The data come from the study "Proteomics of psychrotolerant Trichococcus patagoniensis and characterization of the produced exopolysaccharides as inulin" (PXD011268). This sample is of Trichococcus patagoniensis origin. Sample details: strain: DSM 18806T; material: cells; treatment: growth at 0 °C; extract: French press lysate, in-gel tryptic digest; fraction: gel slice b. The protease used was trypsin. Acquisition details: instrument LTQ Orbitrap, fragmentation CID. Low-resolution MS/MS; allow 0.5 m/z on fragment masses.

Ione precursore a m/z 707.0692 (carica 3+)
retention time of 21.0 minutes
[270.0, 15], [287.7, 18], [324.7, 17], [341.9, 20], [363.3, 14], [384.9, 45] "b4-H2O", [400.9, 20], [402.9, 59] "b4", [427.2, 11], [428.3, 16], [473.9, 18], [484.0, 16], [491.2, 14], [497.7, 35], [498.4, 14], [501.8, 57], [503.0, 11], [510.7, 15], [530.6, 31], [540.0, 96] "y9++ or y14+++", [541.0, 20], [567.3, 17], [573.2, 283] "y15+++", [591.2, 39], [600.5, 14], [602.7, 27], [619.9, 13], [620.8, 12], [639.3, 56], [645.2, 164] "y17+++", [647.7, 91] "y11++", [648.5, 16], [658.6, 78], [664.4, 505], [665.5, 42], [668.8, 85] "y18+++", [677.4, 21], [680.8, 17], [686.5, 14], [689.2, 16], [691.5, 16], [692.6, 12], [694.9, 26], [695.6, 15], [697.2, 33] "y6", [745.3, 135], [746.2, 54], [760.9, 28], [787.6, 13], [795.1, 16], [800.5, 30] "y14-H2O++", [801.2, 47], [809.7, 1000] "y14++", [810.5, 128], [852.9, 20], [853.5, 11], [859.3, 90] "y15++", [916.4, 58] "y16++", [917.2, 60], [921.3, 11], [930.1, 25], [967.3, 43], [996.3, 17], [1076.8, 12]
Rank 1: DATDVPVKITPERPLPSRK
Confidence: 0.99
Alternative assignments: none in contention
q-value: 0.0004; Taxon: Trichococcus patagoniensis; Residues the ladder does not order: P6-K8, I9-R13, P14-K19